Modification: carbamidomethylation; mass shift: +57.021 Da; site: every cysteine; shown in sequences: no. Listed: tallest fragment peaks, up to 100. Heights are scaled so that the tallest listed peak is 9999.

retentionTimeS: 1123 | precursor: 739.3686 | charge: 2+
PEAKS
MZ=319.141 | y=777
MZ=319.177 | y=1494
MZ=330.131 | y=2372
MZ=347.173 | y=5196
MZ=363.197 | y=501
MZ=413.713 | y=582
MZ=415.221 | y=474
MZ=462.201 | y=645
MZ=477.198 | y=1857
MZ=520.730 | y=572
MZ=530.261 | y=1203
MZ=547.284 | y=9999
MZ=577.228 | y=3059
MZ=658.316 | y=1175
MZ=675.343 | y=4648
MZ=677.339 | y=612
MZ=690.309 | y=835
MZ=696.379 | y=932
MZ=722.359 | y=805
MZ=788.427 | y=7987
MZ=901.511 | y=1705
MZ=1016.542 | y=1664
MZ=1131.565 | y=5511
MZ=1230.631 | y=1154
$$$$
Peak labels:
319.177,a3
330.131,internal-VDD
347.173,b3
363.197,y3
462.201,b4
477.198,internal-FVDD
530.261,y5-NH3
547.284,y5
577.228,b5
658.316,y6-NH3
675.343,y6
690.309,b6
788.427,y7
901.511,y8
1016.542,y9
1131.565,y10
1230.631,y11
Sequences that fit:
1. (+43.01)-GFVDDIIQPSSTR (90%)
Mods: carbamylation on the N-terminus
Elemental formula: C63H100N18O23
Calculated mass: 1476.7209 Da
Error: +1.2 ppm
Share of listed intensity explained: 91%
Backbone bonds with an ion: 8 of 12
Protein's organism: Mus musculus

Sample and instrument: The biological source of the sample is Mus musculus. Recorded for this sample: strain: EB5 mouse embryonic stem cells expressing biotinylated dCas9; material: soluble chromatin; treatment: control guide RNA targeting Gal4 binding sequence (gRNA4); extract: streptavidin affinity purification, on-bead trypsin digestion. Digestion enzyme: trypsin. Precursors were fragmented using HCD; instrument: Q Exactive.